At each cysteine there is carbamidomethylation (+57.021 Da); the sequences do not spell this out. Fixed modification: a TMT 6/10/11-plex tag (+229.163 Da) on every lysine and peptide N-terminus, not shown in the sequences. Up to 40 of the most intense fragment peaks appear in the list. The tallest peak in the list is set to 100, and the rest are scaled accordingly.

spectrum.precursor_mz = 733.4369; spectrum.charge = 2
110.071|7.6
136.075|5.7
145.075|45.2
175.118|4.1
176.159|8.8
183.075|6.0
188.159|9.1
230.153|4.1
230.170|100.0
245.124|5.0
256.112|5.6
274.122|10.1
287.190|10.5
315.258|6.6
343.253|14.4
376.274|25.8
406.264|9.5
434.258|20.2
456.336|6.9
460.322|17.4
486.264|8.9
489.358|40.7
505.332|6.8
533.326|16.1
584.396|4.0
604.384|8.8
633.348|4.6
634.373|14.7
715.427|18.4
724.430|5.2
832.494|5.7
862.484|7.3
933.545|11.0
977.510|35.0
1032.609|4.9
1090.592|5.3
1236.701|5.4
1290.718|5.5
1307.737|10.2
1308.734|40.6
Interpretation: GFVTVEDIK
Confidence: 0.99
Mods: only the fixed ones
Chemical formula: C62[13C]8H114N12[15N]2O19
Backbone bonds with an ion: 7 of 8
Protein match: JmjC domain-containing protein (NEMVEDRAFT_v1g248390, A7T0R8)
Position in protein: 346-354
Organism: Nematostella vectensis
Residues whose order the peaks leave open: V5-E6
Annotated peaks: cleaved tag = 230.170; b1 = 287.190; y1 = 376.274; a2 = 406.264; b2 = 434.258; y2 = 489.358; a3 = 505.332; b3 = 533.326; y3 = 604.384; b4 = 634.373; b5-H2O = 715.427; precursor-H2O(2+) = 724.430; y5 = 832.494; b6 = 862.484; y6 = 933.545; b7 = 977.510; y7 = 1032.609; b8 = 1090.592

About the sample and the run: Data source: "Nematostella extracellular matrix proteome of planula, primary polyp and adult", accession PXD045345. Source organism: Nematostella vectensis. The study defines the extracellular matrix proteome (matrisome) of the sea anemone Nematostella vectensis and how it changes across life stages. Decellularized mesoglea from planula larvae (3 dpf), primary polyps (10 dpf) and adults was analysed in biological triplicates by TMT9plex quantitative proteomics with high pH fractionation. Sample details: material: decellularized mesoglea (extracellular matrix). Peptides were generated by digestion with trypsin. MS/MS acquired on Q Exactive.